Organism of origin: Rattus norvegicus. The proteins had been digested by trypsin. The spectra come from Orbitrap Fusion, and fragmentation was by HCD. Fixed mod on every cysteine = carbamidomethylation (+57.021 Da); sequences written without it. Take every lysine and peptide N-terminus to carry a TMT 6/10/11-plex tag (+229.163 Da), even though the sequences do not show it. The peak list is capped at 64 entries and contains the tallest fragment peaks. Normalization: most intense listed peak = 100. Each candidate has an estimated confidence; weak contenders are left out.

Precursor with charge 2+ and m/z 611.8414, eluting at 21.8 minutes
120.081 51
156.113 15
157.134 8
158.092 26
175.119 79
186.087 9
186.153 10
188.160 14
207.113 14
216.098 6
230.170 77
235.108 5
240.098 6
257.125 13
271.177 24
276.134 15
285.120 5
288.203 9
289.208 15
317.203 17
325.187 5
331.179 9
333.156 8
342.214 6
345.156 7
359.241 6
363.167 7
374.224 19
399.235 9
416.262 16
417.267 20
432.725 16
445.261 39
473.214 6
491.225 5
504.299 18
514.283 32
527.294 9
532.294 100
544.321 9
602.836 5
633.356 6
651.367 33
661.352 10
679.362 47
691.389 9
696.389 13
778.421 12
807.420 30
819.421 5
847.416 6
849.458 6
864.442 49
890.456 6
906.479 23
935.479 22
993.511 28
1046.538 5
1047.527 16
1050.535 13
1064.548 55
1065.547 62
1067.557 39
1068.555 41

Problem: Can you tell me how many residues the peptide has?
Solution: Residue count: 10.

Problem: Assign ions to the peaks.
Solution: 175.119: y1 +R, 288.203: y2 +L, 359.241: y3 +A, 416.262: y4 +G, 544.321: y5 +Q, 691.389: y6 +F, 778.421: y7 +S, 849.458: y8 +A, 906.479: y9 +G, 317.203: b1 +S, 374.224: b2 +G, 445.261: b3 +A, 532.294: b4 +S, 679.362: b5 +F, 807.420: b6 +Q, 864.442: b7 +G, 935.479: b8 +A, 158.092: y1-NH3, 271.177: y2-NH3, 342.214: y3-NH3, 399.235: y4-NH3, 527.294: y5-NH3, 514.283: b4-H2O, 661.352: b5-H2O, 847.416: b7-NH3, 289.208: a1, 417.267: a3, 504.299: a4, 651.367: a5, 602.836: prec-H2O++, 186.087: int(QG), 207.113: int(SF-CO), 216.098: int(GAS), 235.108: int(SF), 257.125: int(QGA), 276.134: int(FQ), 333.156: int(FQG), 345.156: int(SFQ-H2O), 363.167: int(SFQ), 120.081: immonium F, 230.170: whole tag

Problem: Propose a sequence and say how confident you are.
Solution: SGASFQGALR [secure]

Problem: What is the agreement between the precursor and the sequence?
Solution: Theoretical m/z = 611.8407, thus error = +1.1 ppm.

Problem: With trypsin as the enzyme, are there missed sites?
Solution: Zero missed sites.

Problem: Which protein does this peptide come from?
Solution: Isoform WB of Plasma membrane calcium-transporting ATPase 2 (Atp2b2, P11506-1), residues 1149 to 1158; the same sequence is also encoded elsewhere (other genes: 3).

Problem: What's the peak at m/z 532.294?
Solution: m/z: 532.294 | Ion: b4 | Description: the first 4 residues (SGAS), charge 1+